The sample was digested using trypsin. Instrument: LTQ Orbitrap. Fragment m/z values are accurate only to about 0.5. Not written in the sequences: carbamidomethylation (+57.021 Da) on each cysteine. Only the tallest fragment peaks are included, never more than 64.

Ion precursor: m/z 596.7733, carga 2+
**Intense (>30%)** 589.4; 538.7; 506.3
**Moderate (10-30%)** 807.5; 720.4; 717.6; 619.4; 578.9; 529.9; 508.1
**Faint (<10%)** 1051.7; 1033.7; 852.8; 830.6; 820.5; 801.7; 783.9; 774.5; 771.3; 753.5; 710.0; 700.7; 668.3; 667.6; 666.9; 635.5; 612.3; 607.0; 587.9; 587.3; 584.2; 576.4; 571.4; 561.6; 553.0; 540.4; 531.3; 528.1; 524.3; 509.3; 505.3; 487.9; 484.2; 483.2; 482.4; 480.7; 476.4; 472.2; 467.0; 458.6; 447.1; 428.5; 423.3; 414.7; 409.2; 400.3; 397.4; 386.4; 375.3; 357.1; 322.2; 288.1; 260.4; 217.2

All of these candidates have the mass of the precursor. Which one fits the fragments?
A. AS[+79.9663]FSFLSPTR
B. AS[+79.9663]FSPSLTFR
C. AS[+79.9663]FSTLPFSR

(C)
The counts of b and y ions that match are 5 for A, 6 for B and 8 for C.

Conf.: near certain, 98%
Fragment matches:
m/z 288.1: b3-H3PO4
m/z 375.3: b4-H3PO4
m/z 409.2: y3
m/z 476.4: b5-H3PO4
m/z 506.3: y4
m/z 587.9: p-H2O++
m/z 589.4: b6-H3PO4
m/z 619.4: y5
m/z 720.4: y6
m/z 807.5: y7